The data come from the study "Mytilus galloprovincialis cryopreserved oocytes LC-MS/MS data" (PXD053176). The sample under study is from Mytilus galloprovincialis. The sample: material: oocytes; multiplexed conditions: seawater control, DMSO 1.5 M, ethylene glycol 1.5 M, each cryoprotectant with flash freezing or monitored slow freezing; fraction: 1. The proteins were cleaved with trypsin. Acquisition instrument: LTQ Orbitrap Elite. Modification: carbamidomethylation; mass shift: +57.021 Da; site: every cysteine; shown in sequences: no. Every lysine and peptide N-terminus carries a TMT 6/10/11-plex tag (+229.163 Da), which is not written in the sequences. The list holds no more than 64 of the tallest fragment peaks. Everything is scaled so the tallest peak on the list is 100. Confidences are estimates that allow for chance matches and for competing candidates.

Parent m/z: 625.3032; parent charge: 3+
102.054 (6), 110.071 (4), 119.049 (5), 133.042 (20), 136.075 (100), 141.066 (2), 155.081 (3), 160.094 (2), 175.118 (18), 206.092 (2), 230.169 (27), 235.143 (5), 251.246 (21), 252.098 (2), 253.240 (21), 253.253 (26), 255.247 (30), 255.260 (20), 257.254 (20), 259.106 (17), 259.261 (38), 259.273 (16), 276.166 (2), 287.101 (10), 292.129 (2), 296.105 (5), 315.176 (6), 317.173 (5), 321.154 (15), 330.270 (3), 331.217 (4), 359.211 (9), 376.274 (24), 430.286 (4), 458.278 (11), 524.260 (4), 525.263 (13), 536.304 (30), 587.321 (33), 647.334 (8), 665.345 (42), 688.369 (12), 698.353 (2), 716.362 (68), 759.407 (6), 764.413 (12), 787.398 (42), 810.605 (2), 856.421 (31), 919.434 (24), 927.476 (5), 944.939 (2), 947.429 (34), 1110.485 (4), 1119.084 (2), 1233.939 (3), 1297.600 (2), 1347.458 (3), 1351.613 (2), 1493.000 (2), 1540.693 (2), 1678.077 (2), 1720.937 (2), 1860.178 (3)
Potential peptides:
  EVEEACYVECK (near certain)
PTMs: only the fixed ones | Elemental formula: C74[13C]8H130N16[15N]2O27S2 | Monoisotopic mass: 1872.9003 Da | Bonds covered: 10 of 10 | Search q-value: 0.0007 | Taxon: Mytilus galloprovincialis | Measured neutral mass: 1872.888 Da
Peak assignments: 102.054 imm E, 133.042 imm C(cam), 136.075 imm Y, 230.169 tag ion, 331.217 a_1+, 359.211 b_1+, 376.274 y_1+, 430.286 a_2+, 458.278 b_2+, 536.304 y_2+, 587.321 b_3+, 647.334 y_3-H2O+, 665.345 y_3+, 688.369 a_4+, 698.353 b_4-H2O+, 716.362 b_4+, 759.407 a_5+, 764.413 y_4+, 787.398 b_5+, 919.434 a_6+, 927.476 y_5+, 947.429 b_6+, 1110.485 b_7+